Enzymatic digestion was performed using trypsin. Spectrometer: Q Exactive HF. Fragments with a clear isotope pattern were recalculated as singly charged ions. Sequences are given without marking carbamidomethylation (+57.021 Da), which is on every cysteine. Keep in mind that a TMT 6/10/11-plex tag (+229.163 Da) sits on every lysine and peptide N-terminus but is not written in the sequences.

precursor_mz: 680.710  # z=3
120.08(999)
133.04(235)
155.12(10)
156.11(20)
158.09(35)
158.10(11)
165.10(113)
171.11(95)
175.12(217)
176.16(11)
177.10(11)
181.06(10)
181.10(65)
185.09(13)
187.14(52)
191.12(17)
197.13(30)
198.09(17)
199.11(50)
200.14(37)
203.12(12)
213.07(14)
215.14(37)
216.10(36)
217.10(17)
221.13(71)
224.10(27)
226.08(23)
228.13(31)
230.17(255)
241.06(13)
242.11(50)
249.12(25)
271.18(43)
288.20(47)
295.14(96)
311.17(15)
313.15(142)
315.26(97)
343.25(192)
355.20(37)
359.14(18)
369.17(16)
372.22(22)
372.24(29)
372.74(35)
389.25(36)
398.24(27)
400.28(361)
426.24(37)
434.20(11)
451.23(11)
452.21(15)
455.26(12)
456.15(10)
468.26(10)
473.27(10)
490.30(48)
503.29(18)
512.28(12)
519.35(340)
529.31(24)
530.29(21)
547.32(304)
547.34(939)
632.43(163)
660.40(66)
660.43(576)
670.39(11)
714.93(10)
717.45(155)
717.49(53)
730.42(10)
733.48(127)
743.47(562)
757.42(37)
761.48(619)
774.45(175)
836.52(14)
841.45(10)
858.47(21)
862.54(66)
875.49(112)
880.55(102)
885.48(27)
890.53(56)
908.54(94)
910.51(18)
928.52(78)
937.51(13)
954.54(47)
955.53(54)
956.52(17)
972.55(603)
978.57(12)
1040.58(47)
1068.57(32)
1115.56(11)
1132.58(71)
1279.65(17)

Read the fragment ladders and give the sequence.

The precursor, m/z 680.710 with charge state 3+, has neutral mass 2039.108 Da.

y-ion series, C-terminus onward, starting at 19.018 (water plus a proton):
y1 175.12: +156.10 = R
y2 288.20: +113.08 = L/I
y3 389.25: +101.05 = T
y4 490.30: +101.05 = T
y5 547.32: +57.02 = G
y6 660.40: +113.08 = L/I
y7 774.45: +114.05 = N
y8 875.49: +101.04 = T
y9 972.55: +97.06 = P
y10 1132.58: +160.03 = C(+57.02)
y11 1279.65: +147.07 = F
Remaining mass between the last y ion and MH+: 760.47 = an open gap

b ladder from the N-terminus, baseline proton = 1.007:
b1 343.25: +342.24 = L/I with the terminal +229.16
b2 400.28: +57.03 = G
b3 547.34: +147.06 = F
b4 660.43: +113.09 = L/I
b5 761.48: +101.05 = T
b6 908.54: +147.06 = F
b7 1068.57: +160.03 = C(+57.02)

So the match is LGFLTFCPTNLGTTIR, and its mass works out to 2039.108 Da. Caveat: nothing in these steps tells L from I.

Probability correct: 0.99
Fragment ions: 175.12 y1+; 288.20 y2+; 389.25 y3+; 490.30 y4+; 547.32 y5+; 660.40 y6+; 774.45 y7+; 875.49 y8+; 972.55 y9+; 1132.58 y10+; 1279.65 y11+; 343.25 b1+; 400.28 b2+; 547.34 b3+; 660.43 b4+; 761.48 b5+; 908.54 b6+; 1068.57 b7+; 158.09 y1-NH3+; 271.18 y2-NH3+; 372.22 y3-NH3+; 473.27 y4-NH3+; 529.31 y5-H2O+; 530.29 y5-NH3+; 757.42 y7-NH3+; 858.47 y8-NH3+; 954.54 y9-H2O+; 1115.56 y10-NH3+; 743.47 b5-H2O+; 890.53 b6-H2O+; 315.26 a1+; 519.35 a3+; 632.43 a4+; 733.48 a5+; 880.55 a6+; 1040.58 a7+; 171.11 int. LG; 181.10 int. PT-H2O; 187.14 int. LT-CO; 197.13 int. LT-H2O; 198.09 int. TN-H2O; 199.11 int. PT; 200.14 int. NL-CO; 215.14 int. LT; 216.10 int. TN; 221.13 int. TF-CO; 228.13 int. NL; 249.12 int. TF; 295.14 int. PTN-H2O; 313.15 int. PTN; 359.14 int. CPT; 426.24 int. PTNL; 120.08 F immonium; 133.04 C(cam) immonium; 230.17 intact tag; 955.53 y9-H2O+ isotope